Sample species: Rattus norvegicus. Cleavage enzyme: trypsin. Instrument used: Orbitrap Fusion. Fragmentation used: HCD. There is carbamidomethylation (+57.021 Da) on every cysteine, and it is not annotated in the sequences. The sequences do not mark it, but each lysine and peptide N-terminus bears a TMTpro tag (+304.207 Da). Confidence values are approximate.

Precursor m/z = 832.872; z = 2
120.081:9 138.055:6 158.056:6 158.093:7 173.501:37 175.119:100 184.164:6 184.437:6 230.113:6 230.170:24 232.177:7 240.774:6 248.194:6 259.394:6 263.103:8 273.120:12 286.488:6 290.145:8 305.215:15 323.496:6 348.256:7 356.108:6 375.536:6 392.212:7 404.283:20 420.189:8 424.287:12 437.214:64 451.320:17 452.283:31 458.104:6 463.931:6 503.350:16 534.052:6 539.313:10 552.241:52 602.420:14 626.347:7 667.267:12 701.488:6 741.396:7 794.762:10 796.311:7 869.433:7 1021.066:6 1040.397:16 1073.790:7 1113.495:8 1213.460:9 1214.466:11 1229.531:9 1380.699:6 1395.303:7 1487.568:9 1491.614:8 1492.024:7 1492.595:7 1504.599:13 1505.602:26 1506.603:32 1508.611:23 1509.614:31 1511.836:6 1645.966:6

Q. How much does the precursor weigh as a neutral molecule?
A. 1663.729 Da, obtained as 2 × (m/z − 1.00728).

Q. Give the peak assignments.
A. 120.081 is imm. F, 158.093 is y1-NH3, 175.119 is y1, 263.103 is int. DF, 273.120 is y2-NH3, 290.145 is y2, 305.215 is whole tag, 420.189 is y3-NH3, 424.287 is a1, 437.214 is y3, 452.283 is b1, 539.313 is b2, 552.241 is y4, 626.347 is b3, 667.267 is y5, 796.311 is y6, 869.433 is b6, 1113.495 is b8, 1213.460 is y11, 1214.466 is y11 isotope

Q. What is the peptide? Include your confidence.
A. FSSGGEEDDFDR
Confidence: high
Also possible: none in contention

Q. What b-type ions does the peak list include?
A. b1, b2, b3, b6 and b8.

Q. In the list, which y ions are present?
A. y1, y2, y3, y4, y5, y6 and y11.

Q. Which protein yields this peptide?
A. Actin binding LIM protein family, member 3 (Ablim3, A0ABK0M3S5), residues 499 to 510; number of other genes with the same peptide: 1.